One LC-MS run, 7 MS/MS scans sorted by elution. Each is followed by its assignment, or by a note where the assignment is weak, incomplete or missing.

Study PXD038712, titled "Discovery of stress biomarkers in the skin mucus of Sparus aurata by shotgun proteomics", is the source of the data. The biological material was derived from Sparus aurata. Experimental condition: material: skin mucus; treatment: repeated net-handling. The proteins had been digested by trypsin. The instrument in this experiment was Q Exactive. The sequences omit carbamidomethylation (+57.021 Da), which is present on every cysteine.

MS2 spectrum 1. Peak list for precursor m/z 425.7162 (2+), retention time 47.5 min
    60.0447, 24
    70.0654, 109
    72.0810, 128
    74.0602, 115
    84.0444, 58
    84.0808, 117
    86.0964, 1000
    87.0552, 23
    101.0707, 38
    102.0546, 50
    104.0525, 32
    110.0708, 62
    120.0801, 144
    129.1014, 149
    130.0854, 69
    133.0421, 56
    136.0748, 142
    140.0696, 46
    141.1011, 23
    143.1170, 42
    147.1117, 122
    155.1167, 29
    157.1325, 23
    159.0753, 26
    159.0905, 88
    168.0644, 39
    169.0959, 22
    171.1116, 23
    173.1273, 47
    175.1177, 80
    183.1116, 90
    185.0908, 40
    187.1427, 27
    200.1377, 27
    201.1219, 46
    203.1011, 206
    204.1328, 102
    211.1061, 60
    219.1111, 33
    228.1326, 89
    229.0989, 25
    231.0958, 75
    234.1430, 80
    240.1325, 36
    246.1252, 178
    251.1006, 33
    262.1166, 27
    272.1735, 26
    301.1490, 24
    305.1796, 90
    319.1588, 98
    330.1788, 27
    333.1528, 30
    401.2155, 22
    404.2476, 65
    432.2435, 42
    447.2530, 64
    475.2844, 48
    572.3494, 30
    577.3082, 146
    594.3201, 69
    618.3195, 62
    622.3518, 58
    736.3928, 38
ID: CLSAMIR
Chance of being right: 45%
Peak labels:
y1 +R 175.12
y5 577.31
a1 133.04
a2 246.13
a3 333.15
S immonium 60.04
L/I immonium 86.10
M immonium 104.05
Looks chimeric with: LNFAVASK, charge 2, m/z 425.25; its peaks: y1 147.11, b2 228.13, y2 234.14, y3 305.18, y4 404.25, y5 475.28, y6 622.35

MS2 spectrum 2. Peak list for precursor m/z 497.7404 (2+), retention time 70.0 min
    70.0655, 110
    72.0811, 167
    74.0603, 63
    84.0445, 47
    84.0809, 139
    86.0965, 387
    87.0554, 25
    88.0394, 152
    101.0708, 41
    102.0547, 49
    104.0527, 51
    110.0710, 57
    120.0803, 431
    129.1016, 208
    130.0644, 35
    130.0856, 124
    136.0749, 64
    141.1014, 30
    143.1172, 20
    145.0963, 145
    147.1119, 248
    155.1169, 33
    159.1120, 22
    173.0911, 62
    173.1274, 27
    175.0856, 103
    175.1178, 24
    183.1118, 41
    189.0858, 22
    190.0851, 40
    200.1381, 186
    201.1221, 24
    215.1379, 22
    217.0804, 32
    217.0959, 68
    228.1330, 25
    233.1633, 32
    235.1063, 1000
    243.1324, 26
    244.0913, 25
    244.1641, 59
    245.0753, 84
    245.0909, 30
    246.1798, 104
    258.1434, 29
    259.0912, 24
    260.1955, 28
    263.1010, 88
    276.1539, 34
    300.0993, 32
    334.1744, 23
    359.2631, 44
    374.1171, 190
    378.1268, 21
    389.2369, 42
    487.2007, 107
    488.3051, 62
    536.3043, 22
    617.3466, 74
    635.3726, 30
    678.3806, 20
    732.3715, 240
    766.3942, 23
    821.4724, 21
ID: DFDEELVK
Chance of being right: 99%
Monoisotopic mass: 993.4655 Da | Protein: Heat shock protein 4b (HSPA4, A0A671WZR4) | Species: Sparus aurata | Residues the ladder does not order: D1-F2
Peak labels:
y1 +K 147.11
y2 +V 246.18
y3 +L 359.26
y4 +E 488.31
y5 +E 617.35
y6 +D 732.37
b2 +DF 263.10
b3 +D 378.13
y1-H2O 129.10
y1-NH3 130.09
b2-H2O 245.09
a1 88.04
a2 235.11
internal EL-CO 215.14
internal DE-CO 217.08
internal EL 243.13
internal DE 245.08
internal EE 259.09
internal DEE 374.12
internal DEEL 487.20
V immonium 72.08
E-H2O immonium 84.04
K-NH3 immonium 84.08
L/I immonium 86.10
E immonium 102.05
F immonium 120.08

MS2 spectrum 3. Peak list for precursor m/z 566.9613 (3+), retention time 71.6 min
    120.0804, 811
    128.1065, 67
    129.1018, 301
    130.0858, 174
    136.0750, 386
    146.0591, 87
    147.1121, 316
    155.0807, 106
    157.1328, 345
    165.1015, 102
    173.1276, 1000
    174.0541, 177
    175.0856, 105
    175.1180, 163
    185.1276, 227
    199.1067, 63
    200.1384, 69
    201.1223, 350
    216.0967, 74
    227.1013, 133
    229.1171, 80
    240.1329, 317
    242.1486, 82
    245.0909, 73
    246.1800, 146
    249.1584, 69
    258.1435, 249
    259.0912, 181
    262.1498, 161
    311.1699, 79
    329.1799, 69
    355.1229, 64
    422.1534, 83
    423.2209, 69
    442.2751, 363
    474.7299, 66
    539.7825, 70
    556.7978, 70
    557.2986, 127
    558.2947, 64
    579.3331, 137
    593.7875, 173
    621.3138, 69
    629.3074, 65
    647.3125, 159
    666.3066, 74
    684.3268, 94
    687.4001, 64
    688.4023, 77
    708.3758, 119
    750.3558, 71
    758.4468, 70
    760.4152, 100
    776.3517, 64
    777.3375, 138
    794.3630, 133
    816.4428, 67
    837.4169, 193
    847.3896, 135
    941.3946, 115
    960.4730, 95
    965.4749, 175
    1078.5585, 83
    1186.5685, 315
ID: LAGSIAPEIYGHEDVK
Chance of being right: 99%
Monoisotopic mass: 1697.8625 Da | Protein: DNA replication licensing factor MCM7 (MCM7, A0A671XX92) | Species: Sparus aurata | Residues the ladder does not order: L1-A2, P7-E8, G11-D14
Peak labels:
y1 +K 147.11
y2 +V 246.18
y6 684.33
y7 +Y 847.39
y8 +I 960.47
y10 +PE 1186.57
y10 2+ 593.79
y11 2+ +A 629.31
b2 +LA 185.13
b3 +G 242.15
b4 +S 329.18
y1-H2O 129.10
y1-NH3 130.09
b4-H2O 311.17
a2 157.13
internal AGS 216.10
internal GSI-H2O 240.13
internal GSI 258.14
Y immonium 136.08
Looks chimeric with: TVEEYLQEEHPGLR, charge 3, m/z 567.28; its peaks: y1 175.12, b2 201.12, y4 442.28, y5 579.33, y6 708.38, y7 837.42, y8 965.47, y9 1078.56

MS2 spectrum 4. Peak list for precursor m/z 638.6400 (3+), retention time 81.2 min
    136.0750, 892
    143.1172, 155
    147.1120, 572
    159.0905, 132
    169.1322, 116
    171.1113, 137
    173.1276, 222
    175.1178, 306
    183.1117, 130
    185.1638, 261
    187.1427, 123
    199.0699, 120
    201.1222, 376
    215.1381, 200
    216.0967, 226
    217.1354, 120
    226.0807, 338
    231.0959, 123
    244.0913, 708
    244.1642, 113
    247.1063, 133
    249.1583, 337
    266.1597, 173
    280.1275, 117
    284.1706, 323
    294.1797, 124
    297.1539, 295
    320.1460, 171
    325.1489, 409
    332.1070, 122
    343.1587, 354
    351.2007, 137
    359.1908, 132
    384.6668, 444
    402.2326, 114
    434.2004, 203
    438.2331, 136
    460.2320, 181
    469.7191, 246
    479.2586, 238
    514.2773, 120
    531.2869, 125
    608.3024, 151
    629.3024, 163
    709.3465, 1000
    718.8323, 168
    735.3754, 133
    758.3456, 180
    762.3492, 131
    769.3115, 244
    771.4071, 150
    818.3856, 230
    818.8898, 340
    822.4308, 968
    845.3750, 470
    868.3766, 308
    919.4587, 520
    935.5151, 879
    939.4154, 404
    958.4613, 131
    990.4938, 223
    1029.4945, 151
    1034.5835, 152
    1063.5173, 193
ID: QYLDHEVALSEDMVHK
Chance of being right: 99%
Monoisotopic mass: 1912.8989 Da | Protein: Reticulon (rtn4a, A0A671YGD4) | Species: Sparus aurata | Residues the ladder does not order: Q1-V7, M13-V14
Peak labels:
y1 +K 147.11
y2 +H 284.17
y4 +MV 514.28
y5 +D 629.30
y6 +E 758.35
y7 +S 845.38
y8 +L 958.46
y9 +A 1029.49
y2-H2O 266.16
b5-H2O 2+ 320.15
b6-NH3 769.31
b6-H2O 2+ 384.67
b7-NH3 868.38
b7-H2O 2+ 434.20
b8-NH3 939.42
b8-H2O 2+ 469.72
internal SED 332.11
Y immonium 136.08

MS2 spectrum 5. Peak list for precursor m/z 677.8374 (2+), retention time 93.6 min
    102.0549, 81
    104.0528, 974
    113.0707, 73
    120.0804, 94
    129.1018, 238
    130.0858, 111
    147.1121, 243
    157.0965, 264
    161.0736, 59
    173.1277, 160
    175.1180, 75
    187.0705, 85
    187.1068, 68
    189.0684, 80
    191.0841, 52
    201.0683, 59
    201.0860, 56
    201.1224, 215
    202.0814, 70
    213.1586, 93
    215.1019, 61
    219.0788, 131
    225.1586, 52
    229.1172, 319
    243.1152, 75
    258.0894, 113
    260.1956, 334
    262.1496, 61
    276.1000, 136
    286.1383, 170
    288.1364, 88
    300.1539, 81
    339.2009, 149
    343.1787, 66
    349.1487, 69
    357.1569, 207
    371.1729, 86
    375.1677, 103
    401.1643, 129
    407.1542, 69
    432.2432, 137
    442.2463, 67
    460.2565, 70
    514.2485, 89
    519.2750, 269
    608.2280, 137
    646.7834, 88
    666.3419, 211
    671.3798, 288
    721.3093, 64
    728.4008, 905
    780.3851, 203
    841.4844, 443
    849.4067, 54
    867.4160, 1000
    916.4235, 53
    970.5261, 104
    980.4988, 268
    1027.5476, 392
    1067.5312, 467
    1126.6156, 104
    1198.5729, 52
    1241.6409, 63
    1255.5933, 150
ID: VGMSISNFSGDIK
Chance of being right: 99%
Monoisotopic mass: 1353.6599 Da | Protein: Plastin-3 (LOC115568982, A0A671WPF7) | Species: Sparus aurata | Residues the ladder does not order: G10-D11
Peak labels:
y1 +K 147.11
y2 +I 260.20
y4 +GD 432.24
y5 +S 519.28
y6 +F 666.34
y7 +N 780.39
y8 +S 867.42
y9 +I 980.50
y10 +S 1067.53
y11 +M 1198.57
y12 +G 1255.59
b2 +VG 157.10
b3 +M 288.14
b4 +S 375.17
y1-NH3 130.09
y8-H2O 849.41
b4-H2O 357.16
a2 129.10
internal GM-CO 161.07
internal SI-CO 173.13
internal GM 189.07
internal MS-CO 191.08
internal MS-H2O 201.07
internal SI 201.12
internal SN 202.08
internal MS 219.08
internal GMS-H2O 258.09
internal GMS 276.10
internal GDI 286.14
internal SNF 349.15
internal FSGD 407.15
M immonium 104.05
F immonium 120.08
Looks chimeric with: IDVGEIGPQALSR, charge 2, m/z 677.87; its peaks: y1 175.12, b2 229.12, y2 262.15, b5 514.25, y6 671.38, y7 728.40, y8 841.48, y9 970.53, y10 1027.55, y11 1126.62, y12 1241.64

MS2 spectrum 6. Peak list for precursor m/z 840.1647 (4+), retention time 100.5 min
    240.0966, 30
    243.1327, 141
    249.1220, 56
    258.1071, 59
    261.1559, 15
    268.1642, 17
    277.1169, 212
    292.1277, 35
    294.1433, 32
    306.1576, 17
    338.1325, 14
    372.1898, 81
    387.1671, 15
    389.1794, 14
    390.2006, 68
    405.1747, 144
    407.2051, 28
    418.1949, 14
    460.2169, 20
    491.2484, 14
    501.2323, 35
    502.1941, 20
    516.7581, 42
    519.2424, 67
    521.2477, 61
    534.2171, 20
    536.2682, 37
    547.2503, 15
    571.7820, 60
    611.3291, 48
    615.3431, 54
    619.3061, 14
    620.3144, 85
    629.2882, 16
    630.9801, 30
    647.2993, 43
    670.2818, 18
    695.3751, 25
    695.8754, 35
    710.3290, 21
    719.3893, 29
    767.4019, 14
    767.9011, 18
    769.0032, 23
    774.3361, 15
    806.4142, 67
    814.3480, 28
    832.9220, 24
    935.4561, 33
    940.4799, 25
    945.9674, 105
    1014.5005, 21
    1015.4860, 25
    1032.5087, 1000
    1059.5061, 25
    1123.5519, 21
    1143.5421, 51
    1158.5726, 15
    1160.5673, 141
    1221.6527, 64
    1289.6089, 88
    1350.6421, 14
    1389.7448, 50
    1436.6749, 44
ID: ATLPQYASSASVYQPEMGSPAPAITSHPGVTNK
Chance of being right: 90%
Monoisotopic mass: 3356.6347 Da | Protein: Oxysterol-binding protein (LOC115575913, A0A671TXE6) | Species: Sparus aurata | Residues the ladder does not order: A1-Q14, P15-E16, G18-S19, P20-A21, P22-I24, T25-H27, P28-T31, N32-K33
Peak labels:
y2 +NK 261.16
y6 615.34
y9 +TSH 940.48
y12 +PAI 1221.65
y12 2+ 611.33
y14 +PA 1389.74
y14 2+ 695.38
y16 2+ +GS 767.40
y17 2+ +M 832.92
y19 2+ +PE 945.97
y19 3+ 630.98
b3-H2O 268.16
b11-H2O 1059.51
b12-H2O 1158.57
y14 2+ isotope 695.88
y16 2+ isotope 767.90

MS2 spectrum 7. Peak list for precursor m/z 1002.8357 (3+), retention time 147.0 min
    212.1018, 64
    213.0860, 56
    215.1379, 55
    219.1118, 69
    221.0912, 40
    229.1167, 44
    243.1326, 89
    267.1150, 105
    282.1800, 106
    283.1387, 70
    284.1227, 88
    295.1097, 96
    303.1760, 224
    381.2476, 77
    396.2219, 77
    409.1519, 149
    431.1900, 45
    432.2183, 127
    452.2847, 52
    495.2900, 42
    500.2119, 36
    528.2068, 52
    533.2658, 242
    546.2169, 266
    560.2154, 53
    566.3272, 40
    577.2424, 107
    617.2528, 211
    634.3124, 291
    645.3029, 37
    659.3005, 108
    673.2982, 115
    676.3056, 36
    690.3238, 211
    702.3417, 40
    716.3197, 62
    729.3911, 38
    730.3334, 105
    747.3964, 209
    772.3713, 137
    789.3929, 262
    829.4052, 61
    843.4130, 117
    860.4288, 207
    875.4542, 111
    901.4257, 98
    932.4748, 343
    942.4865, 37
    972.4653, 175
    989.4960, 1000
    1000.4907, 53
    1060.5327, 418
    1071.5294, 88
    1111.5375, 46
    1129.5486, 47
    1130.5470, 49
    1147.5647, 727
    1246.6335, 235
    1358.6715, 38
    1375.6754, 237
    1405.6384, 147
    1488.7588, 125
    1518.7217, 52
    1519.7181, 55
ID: YMNPAIVAPDAFDIIEVSAGGQLTTEQR
Chance of being right: 99%
Monoisotopic mass: 3005.4804 Da | Protein: IQ motif containing GTPase activating protein 1 (IQGAP1, A0A671W2W0) | Species: Sparus aurata | Residues the ladder does not order: Y1-M2, P4-A5, P9-D13, Q27-R28
Peak labels:
y2 +QR 303.18
y3 +E 432.22
y4 +T 533.27
y5 +T 634.31
y6 +L 747.40
y7 +Q 875.45
y8 +G 932.47
y9 +G 989.50
y10 +A 1060.53
y11 +S 1147.56
y12 +V 1246.63
y13 +E 1375.68
y14 +I 1488.76
b2 +YM 295.11
b3 +N 409.15
b5 +PA 577.24
b6 +I 690.32
b7 +V 789.39
b8 +A 860.43
b13 1405.64
b14 +I 1518.72
y6-H2O 729.39
y9-NH3 972.47
y11-H2O 1129.55
y11-NH3 1130.55
b5-NH3 560.22
b6-NH3 673.30
b7-NH3 772.37
a2 267.12
internal NP 212.10
internal PD 213.09
internal LT 215.14
internal AF 219.11
internal DI 229.12
internal IE 243.13
internal PAI 282.18
internal NPA 283.14
internal APD 284.12
internal PAIV 381.25
internal NPAI 396.22
internal PDAF 431.19
internal PAIVA 452.28
internal PDAFD 546.22
internal PDAFDI 659.30
b14 isotope 1519.72